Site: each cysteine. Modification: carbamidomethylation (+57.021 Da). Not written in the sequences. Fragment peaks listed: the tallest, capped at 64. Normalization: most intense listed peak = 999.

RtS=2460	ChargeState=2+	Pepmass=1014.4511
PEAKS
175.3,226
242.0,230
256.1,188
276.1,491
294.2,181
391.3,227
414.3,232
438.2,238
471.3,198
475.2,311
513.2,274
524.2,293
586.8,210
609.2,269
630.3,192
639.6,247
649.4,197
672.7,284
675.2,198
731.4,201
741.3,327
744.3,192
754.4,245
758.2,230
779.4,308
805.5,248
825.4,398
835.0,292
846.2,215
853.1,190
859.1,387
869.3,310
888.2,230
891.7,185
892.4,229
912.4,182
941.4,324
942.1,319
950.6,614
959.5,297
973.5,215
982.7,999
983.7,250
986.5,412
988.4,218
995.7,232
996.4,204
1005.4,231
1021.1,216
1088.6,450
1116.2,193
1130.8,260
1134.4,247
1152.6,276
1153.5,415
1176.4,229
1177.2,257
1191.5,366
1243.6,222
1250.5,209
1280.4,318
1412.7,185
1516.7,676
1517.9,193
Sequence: SSVLM(ox)DVKPWDDETDM(ox)K
Match confidence: almost certain, 98%
Mods: oxidation on M5 and oxidation on M16
Mass error: +0.6 ppm
Share of listed intensity explained: 18%
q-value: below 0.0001
Annotation:
- 276.1: y2-H2O
- 941.4: b16 2+
- 1280.4: y10
- 869.3: y7
- 1152.6: y9
- 1134.4: y9-H2O
- 754.4: y6
- 1005.4: precursor-H2O 2+
- 973.5: b9
- 649.4: b6
- 256.1: b3-H2O
- 294.2: y2

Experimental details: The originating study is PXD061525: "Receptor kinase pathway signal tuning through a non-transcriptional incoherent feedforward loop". Organism: Arabidopsis thaliana. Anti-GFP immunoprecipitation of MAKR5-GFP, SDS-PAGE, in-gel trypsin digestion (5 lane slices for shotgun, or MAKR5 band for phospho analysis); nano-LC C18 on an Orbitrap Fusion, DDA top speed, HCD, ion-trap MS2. Protease for the digest: trypsin. Spectra from Orbitrap Fusion. MS2 resolution: low (0.5 m/z tolerance).